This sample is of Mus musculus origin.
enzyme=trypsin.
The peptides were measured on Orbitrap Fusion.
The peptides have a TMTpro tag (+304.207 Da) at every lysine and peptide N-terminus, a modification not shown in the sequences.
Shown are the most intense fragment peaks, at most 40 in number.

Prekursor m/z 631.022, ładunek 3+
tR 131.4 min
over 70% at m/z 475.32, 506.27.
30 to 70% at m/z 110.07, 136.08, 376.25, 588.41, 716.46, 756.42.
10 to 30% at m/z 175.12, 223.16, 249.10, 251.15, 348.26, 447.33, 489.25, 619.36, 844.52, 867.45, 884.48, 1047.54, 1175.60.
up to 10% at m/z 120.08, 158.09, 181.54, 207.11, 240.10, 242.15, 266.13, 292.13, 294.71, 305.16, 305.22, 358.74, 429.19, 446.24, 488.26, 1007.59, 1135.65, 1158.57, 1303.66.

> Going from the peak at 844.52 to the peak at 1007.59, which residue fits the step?
The residue matching the gap of 163.07 is tyrosine (Y), residue mass 163.06.

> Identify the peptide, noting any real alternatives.
AVLQQYQHLPSFR
Posterior probability: 99%
Other contenders: none in contention

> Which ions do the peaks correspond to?
475.32: b2; 506.27: y4; 588.41: b3; 376.25: b1; 716.46: b4; 110.07: immonium H; 756.42: y6; 136.08: immonium Y; 619.36: y5; 489.25: y4-NH3; 844.52: b5; 175.12: y1; 1047.54: y8; 884.48: y7; 223.16: internal HL-CO; 1175.60: y9; 867.45: y7-NH3; 348.26: a1; 447.33: a2; 251.15: internal HL; 242.15: internal LQ; 305.16: y2-NH3; 292.13: internal QY; 158.09: y1-NH3; 429.19: internal YQH; 488.26: y4-H2O; 305.22: tag ion; 1303.66: y10; 1007.59: b6; 1135.65: b7; 1158.57: y9-NH3; 120.08: immonium F; 266.13: internal QH

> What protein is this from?
Vacuolar protein sorting-associated protein 51 homolog (Vps51, Q3UVL4), residues 208 to 220.

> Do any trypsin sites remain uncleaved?
None.

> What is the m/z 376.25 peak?
The m/z 376.25 peak is b1, meaning the first residue (A), charge 1+.

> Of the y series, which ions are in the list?
y1, y4, y5, y6, y7, y8, y9 and y10.